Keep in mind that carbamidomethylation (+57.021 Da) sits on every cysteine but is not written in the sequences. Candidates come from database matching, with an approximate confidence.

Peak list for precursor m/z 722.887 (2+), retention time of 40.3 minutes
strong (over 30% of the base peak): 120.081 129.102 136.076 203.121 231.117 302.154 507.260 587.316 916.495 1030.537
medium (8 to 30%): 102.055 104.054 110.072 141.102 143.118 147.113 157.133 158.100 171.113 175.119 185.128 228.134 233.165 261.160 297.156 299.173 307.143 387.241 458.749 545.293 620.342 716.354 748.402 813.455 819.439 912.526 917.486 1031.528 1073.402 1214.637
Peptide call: MVAINPAQISLCK
Assignment confidence: 0.99
Close rivals: none close
Modifications: only the fixed ones; Chemical formula: C62H109N17O18S2; Theoretical neutral mass: 1443.7578 Da; Share of listed intensity explained: 65%; Bonds covered: 10 of 12; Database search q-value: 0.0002; From protein: Deoxyribose-phosphate aldolase (deoC, B0MAE3); Protein's organism: Anaerostipes caccae; Residues whose order the peaks leave open: M1-V2, S10-L11
Marked peaks: y1 at 147.113 | y2 at 307.143 | y4 at 507.260 | y5 at 620.342 | y6 at 748.402 | y7 at 819.439 | y8 at 916.495 | y8 2+ at 458.749 | y9 at 1030.537 | b2 at 231.117 | b3 at 302.154 | y1-H2O at 129.102 | a2 at 203.121 | internal VA-CO at 143.118 | internal AI-CO at 157.133 | internal VA at 171.113 | internal AI at 185.128 | internal IN at 228.134 | internal PAQ at 297.156 | internal AIN at 299.173 | Imm-M at 104.054

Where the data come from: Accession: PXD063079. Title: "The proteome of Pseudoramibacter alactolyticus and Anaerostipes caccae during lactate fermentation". Species in the dataset: Anaerostipes caccae and Pseudoramibacter alactolyticus. Experimental condition: material: cells; time: mid-exponential phase. The digesting enzyme was trypsin. The instrument was Q Exactive, and the fragmentation method was HCD.